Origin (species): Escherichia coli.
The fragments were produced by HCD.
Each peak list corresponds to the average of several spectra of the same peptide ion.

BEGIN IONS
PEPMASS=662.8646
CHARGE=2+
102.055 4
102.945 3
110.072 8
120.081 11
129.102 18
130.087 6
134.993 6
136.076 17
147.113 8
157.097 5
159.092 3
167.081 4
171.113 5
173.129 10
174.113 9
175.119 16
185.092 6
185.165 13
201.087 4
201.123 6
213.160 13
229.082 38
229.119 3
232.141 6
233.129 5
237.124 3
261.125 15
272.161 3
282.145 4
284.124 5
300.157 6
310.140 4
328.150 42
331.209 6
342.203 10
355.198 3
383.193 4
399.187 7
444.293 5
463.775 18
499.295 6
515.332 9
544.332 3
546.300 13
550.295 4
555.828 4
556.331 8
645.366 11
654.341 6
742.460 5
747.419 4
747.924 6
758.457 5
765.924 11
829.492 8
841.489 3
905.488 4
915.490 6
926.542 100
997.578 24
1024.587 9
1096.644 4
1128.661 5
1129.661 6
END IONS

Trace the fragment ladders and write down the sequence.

For the precursor at m/z 662.8646 in charge state 2+, the neutral mass is 1323.715 Da.

y series, C-terminal end first, starting from the mass of water plus a proton (19.018):
y1 175.119: +156.101 = R
y2 232.141: +57.022 = G
y3 331.209: +99.068 = V
y4 444.293: +113.084 = L/I
y5 515.332: +71.039 = A
y7 742.460: +227.128 = a gap consistent with A + R, or L/I + N, or Q + V
y8 829.492: +87.032 = S
y9 926.542: +97.050 = P
y10 997.578: +71.036 = A
y11 1096.644: +99.066 = V
From the last y ion to the intact peptide (MH+): 228.08 = a gap consistent with M + P, or N + N

b ions: N-terminus first, starting mass one proton (1.007):
b2 229.082: +228.075 = a gap consistent with M + P, or N + N
b3 328.150: +99.068 = V
b4 399.187: +71.037 = A

The steps fix <gap 228.075>VAPS<gap 227.128>ALVGR, where a mass stands for residues that they leave open. L stands for leucine or isoleucine, which have the same mass.

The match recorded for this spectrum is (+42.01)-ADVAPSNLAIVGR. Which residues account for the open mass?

(+42.01)-AD accounts for the 228.075 gap (calc. 228.075).
NL accounts for the 227.128 gap (calc. 227.127).
The peptide's calculated mass is 1323.715 Da.

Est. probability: 99%
Ion assignments: int VG-CO at 129.10; int VG at 157.10; int PS-H2O at 167.08; int VA at 171.11; y1 at 175.12; int PS at 185.09; int IV-CO at 185.17; a2 at 201.09; int IV at 213.16; b2 at 229.08; y2 at 232.14; a3 at 300.16; b3-H2O at 310.14; b3 at 328.15; y3 at 331.21; int VAPS at 355.20; int DVAP at 383.19; b4 at 399.19; y4 at 444.29; y9++ at 463.78; y10++ at 499.30; y5 at 515.33; y7 at 742.46; y8 at 829.49; y9 at 926.54; y10 at 997.58; y11 at 1096.64